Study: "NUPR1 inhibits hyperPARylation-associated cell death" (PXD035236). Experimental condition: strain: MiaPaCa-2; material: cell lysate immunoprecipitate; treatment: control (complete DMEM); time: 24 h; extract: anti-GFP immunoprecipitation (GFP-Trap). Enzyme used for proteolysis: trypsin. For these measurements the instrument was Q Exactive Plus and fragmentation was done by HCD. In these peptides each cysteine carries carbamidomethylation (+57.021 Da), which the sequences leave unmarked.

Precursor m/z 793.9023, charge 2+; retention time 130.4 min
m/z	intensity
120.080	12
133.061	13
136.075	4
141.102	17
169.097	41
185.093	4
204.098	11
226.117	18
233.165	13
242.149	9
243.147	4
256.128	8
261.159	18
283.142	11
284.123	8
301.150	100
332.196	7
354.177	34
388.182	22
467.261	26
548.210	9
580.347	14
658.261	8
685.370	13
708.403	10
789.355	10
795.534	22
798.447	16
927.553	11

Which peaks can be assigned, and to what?
y3 301.150, int(AP) 169.097, int(PQQ) 354.177, int(PQQI) 467.261, y4 388.182, b2 261.159, int(PQ) 226.117, int(AP-CO) 141.102, b7 798.447, int(PQQIL) 580.347, a2 233.165, y1 133.061, b6 685.370, imm F 120.080, y3-H2O 283.142, y2 204.098, int(PQQILQ) 708.403, y7 789.355, y5 548.210, int(QI) 242.149, y3-NH3 284.123, int(SPA) 256.128, y6-H2O 658.261, b3 332.196, b2-H2O 243.147, int(SP) 185.093

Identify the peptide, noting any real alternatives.
LFAPQQILQCSPAN, very strong, 99%

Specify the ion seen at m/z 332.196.
The ion b3 accounts for m/z 332.196: the first 3 residues (LFA), charge 1+.

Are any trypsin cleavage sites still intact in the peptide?
None were missed.